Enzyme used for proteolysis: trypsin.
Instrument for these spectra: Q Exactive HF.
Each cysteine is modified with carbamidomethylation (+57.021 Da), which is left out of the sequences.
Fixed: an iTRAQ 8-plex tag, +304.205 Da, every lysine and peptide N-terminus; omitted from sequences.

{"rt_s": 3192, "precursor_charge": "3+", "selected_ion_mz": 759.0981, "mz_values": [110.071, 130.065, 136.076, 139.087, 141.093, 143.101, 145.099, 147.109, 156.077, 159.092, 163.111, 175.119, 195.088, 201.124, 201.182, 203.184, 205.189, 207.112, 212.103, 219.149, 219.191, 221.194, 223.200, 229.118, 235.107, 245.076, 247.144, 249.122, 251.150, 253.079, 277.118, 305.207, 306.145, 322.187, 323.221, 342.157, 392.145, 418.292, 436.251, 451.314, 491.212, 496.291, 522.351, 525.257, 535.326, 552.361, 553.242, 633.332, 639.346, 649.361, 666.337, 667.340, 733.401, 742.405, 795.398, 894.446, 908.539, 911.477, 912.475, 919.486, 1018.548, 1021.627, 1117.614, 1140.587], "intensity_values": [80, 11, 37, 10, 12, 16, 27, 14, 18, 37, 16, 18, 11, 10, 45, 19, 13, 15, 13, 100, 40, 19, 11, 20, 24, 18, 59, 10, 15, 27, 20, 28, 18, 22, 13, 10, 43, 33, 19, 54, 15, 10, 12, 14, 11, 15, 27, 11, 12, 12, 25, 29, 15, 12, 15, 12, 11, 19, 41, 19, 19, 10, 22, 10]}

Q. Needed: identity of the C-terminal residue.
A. K, lysine.

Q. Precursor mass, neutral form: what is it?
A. 2274.272 Da, i.e. (m/z − 1.00728) × 3.

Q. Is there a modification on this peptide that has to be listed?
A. No, none.

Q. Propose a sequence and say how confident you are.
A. IGEEWVVHLDQLTK (0.99)

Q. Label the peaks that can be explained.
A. immonium H (110.071), y1 (451.314), immonium W (159.092), b1 (418.292), b7 (1117.614), b5 (919.486), b6 (1018.548), y2 (552.361), b4 (733.401), y5 (908.539), y6 (1021.627)

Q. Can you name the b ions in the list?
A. b1, b4, b5, b6 and b7.